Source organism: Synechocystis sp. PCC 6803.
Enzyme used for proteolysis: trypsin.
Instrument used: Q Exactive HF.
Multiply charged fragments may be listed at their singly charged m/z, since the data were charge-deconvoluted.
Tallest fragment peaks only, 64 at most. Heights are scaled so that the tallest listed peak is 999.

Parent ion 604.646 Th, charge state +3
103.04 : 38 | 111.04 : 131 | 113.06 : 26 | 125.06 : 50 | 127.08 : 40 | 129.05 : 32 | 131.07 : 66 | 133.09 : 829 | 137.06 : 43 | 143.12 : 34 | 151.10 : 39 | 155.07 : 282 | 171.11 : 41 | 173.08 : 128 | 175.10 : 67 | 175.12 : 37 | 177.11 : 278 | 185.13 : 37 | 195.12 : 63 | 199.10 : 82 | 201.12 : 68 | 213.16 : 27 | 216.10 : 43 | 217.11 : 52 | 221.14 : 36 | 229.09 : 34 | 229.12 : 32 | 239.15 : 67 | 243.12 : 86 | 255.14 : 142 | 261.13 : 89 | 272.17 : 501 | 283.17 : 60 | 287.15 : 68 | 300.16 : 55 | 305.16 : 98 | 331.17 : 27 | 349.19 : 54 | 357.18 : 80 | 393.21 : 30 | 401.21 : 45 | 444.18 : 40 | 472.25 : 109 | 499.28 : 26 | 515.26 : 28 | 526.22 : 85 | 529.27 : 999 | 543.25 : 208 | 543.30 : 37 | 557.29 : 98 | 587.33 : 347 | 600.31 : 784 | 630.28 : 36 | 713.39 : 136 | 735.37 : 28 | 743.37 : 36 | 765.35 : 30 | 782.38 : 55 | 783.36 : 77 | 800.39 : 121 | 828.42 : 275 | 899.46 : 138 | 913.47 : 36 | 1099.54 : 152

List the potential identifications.
TNNNVSLGLADLAGAEPR, confident

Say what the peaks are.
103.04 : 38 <?> | 111.04 : 131 <?> | 113.06 : 26 <?> | 125.06 : 50 <?> | 127.08 : 40 <?> | 129.05 : 32 <?> | 131.07 : 66 <?> | 133.09 : 829 <?> | 137.06 : 43 <?> | 143.12 : 34 <LG-CO internal> | 151.10 : 39 <?> | 155.07 : 282 <?> | 171.11 : 41 <LG internal> | 173.08 : 128 <?> | 175.10 : 67 <?> | 175.12 : 37 <y1> | 177.11 : 278 <?> | 185.13 : 37 <LA internal> | 195.12 : 63 <?> | 199.10 : 82 <?> | 201.12 : 68 <SL internal> | 213.16 : 27 <?> | 216.10 : 43 <b2> | 217.11 : 52 <?> | 221.14 : 36 <?> | 229.09 : 34 <NN internal> | 229.12 : 32 <DL internal> | 239.15 : 67 <?> | 243.12 : 86 <?> | 255.14 : 142 <y2-NH3> | 261.13 : 89 <?> | 272.17 : 501 <y2> | 283.17 : 60 <?> | 287.15 : 68 <?> | 300.16 : 55 <LAD internal> | 305.16 : 98 <?> | 331.17 : 27 <?> | 349.19 : 54 <?> | 357.18 : 80 <GLAD internal> | 393.21 : 30 <?> | 401.21 : 45 <y3> | 444.18 : 40 <b4> | 472.25 : 109 <y4> | 499.28 : 26 <?> | 515.26 : 28 <a5> | 526.22 : 85 <b5-NH3> | 529.27 : 999 <y5> | 543.25 : 208 <b5> | 543.30 : 37 <?> | 557.29 : 98 <?> | 587.33 : 347 <?> | 600.31 : 784 <y6> | 630.28 : 36 <b6> | 713.39 : 136 <y7> | 735.37 : 28 <?> | 743.37 : 36 <b7> | 765.35 : 30 <?> | 782.38 : 55 <b8-H2O> | 783.36 : 77 <b8-NH3> | 800.39 : 121 <b8> | 828.42 : 275 <y8> | 899.46 : 138 <y9> | 913.47 : 36 <b9> | 1099.54 : 152 <b11>

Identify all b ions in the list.
b2, b4, b5, b6, b7, b8, b9 and b11.

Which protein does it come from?
Photosystem II extrinsic protein V (psbV, Q55013), residues 73 to 90.

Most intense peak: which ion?
The signal at m/z 529.27 corresponds to y5, namely the last 5 residues (GAEPR), charge 1+.

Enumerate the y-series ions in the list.
y1, y2, y3, y4, y5, y6, y7, y8 and y9.